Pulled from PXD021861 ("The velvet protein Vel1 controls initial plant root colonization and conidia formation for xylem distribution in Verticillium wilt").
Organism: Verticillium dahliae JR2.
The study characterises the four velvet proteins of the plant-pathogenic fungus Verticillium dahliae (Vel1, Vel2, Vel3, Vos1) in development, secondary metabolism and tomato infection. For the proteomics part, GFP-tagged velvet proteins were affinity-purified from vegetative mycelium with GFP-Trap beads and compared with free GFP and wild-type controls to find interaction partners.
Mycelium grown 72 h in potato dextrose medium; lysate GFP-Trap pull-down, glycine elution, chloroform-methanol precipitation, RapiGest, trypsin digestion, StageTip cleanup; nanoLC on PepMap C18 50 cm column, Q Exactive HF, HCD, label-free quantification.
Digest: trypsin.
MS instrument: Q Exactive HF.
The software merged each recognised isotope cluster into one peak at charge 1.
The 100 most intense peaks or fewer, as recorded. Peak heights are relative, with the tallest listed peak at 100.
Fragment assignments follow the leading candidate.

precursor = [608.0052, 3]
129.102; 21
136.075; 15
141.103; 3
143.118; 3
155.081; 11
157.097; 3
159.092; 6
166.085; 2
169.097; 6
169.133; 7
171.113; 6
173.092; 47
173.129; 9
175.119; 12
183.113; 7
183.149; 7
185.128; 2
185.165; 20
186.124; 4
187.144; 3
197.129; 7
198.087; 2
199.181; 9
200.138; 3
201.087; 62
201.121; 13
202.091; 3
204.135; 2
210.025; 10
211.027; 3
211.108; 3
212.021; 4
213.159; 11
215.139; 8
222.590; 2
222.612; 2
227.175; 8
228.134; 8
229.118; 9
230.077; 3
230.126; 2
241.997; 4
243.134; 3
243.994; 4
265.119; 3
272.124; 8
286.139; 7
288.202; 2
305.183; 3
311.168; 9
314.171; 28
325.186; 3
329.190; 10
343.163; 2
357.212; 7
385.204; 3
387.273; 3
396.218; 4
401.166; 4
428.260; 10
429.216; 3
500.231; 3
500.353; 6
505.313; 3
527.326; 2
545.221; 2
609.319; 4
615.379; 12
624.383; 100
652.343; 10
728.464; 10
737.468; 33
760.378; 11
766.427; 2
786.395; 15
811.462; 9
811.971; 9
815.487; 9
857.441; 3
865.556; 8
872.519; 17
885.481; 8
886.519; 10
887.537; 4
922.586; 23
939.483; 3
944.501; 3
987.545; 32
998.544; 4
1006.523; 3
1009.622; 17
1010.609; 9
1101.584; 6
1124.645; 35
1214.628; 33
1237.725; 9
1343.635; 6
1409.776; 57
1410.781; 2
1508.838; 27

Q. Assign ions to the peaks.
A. y1 at 175.119; y3 at 329.190; y4 at 428.260; y5 at 527.326; y6 at 624.383; y7 at 737.468; y8 at 865.556; y9 at 922.586; y10 at 1009.622; y10++ at 505.313; y11 at 1124.645; y12 at 1237.725; y14 at 1409.776; y15 at 1508.838; y16++ at 811.462; b2 at 201.087; b3 at 314.171; a2 at 173.092; internal VG-CO at 129.102; internal GP at 155.081; internal VG at 157.097; internal PV-CO at 169.133; internal LV-CO at 185.165; internal GK at 186.124; internal PV at 197.129; internal DI-CO at 201.121; internal LV at 213.159; internal EL-CO at 215.139; internal DI at 229.118; internal EL at 243.134; internal VGD at 272.124; internal GDI at 286.139; internal GDID at 401.166; b2 iso1 at 202.091; y16++ iso1 at 811.971; y14 iso1 at 1410.781

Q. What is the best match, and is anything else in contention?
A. AELVGDIDSGKIPVVGPR (confidence 0.99)

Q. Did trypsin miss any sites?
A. The peptide has 1, after K11.

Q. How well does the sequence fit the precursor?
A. The theoretical value, m/z 608.0071, yields a relative error of -3.2 ppm.

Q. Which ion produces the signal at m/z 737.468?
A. m/z 737.468, ion y7, the last 7 residues (IPVVGPR), charge 1+.

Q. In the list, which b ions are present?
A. b2 and b3.